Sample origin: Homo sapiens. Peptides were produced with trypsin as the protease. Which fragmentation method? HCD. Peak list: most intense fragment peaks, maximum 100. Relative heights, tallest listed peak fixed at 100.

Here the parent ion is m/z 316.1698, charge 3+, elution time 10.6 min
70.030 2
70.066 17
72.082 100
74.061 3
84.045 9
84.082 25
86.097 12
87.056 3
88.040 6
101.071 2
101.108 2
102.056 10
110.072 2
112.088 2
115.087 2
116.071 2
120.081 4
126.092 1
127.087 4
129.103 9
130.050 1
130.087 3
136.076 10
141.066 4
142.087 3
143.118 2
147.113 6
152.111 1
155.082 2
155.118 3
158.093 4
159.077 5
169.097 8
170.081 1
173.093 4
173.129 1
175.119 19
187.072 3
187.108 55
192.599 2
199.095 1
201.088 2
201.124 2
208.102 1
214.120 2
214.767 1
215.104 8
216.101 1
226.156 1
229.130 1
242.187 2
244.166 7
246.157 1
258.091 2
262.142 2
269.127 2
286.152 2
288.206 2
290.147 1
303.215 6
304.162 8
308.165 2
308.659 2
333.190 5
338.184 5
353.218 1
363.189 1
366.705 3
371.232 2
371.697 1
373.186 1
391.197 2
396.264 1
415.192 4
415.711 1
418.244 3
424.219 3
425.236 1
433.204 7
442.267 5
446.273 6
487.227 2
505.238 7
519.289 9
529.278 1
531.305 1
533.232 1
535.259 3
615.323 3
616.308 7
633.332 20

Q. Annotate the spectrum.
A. 147.11 -> y1 | 74.06 -> y1^2 | 303.22 -> y2 | 152.11 -> y2^2 | 418.24 -> y3 | 519.29 -> y4 | 633.33 -> y5 | 366.71 -> y6^2 | 424.22 -> y7^2 | 215.10 -> b2 | 129.10 -> y1-H2O | 130.09 -> y1-NH3 | 615.32 -> y5-H2O | 616.31 -> y5-NH3 | 308.17 -> y5-H2O^2 | 308.66 -> y5-NH3^2 | 187.11 -> a2 | 214.12 -> int(VN) | 373.19 -> int(TDR) | 487.23 -> int(NTDR) | 72.08 -> imm. V | 84.08 -> imm. K-NH3 | 87.06 -> imm. N | 88.04 -> imm. D | 101.11 -> imm. K | 112.09 -> imm. R-NH3

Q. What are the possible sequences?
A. VDVNTDRK
Confidence in the match: 0.99

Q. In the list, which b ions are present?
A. b2.

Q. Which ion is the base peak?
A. What appears at m/z 72.082 is imm. V, namely the immonium ion of valine.